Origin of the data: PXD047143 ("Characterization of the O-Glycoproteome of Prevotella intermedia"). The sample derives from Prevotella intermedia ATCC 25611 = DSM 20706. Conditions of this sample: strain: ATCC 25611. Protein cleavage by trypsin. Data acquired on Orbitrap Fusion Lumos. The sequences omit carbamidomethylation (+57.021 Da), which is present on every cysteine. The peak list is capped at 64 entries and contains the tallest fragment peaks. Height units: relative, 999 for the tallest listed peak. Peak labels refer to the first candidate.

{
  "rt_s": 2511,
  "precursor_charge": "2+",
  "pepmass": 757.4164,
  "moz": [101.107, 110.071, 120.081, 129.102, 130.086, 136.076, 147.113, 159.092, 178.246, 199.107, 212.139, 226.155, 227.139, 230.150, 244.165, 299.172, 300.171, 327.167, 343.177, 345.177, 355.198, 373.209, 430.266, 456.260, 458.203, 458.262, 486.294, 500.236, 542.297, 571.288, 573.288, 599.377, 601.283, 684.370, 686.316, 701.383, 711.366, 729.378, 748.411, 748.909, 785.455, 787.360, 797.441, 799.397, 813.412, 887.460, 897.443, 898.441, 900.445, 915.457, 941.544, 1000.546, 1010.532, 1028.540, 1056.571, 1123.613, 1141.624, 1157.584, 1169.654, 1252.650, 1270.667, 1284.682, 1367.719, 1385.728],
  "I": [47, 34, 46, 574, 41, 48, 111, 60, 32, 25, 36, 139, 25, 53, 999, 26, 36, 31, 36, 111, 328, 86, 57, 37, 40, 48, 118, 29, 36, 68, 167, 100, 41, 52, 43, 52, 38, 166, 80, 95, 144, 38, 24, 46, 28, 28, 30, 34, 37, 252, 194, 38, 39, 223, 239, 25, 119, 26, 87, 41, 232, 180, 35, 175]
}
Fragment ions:
147.113  y1 +K
244.165  y2 +P
373.209  y3 +E
486.294  y4 +I
599.377  y5 +I
785.455  y6 +W
941.544  y8 +GV
1056.571  y9 +D
1169.654  y10 +I
1284.682  y11 +D
1385.728  y12 +T
230.150  b2 +KT
345.177  b3 +D
458.262  b4 +I
573.288  b5 +D
729.378  b7 +GV
915.457  b8 +W
1028.540  b9 +I
1141.624  b10 +I
1270.667  b11 +E
1367.719  b12 +P
684.370  b12++
129.102  y1-H2O
130.086  y1-NH3
226.155  y2-H2O
227.139  y2-NH3
355.198  y3-H2O
212.139  b2-H2O
327.167  b3-H2O
711.366  b7-H2O
897.443  b8-H2O
1010.532  b9-H2O
1123.613  b10-H2O
1252.650  b11-H2O
101.107  a1
430.266  a4
701.383  a7
887.460  a8
1000.546  a9
748.411  precursor-H2O++
748.909  precursor-NH3++
300.171  internal-WI
343.177  internal-GVW
456.260  internal-GVWI
458.203  internal-DGVW
542.297  internal-WIIE
159.092  imm W
898.441  b8-H2O M+1
Putative peptide: KTDIDGVWIIEPK
How sure: almost certain, 99%
Alternative assignments: none close
Mods: none; Chemical formula: C70H112N16O21; Intensity explained: 91%; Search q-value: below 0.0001; Residues whose order the peaks leave open: G6-V7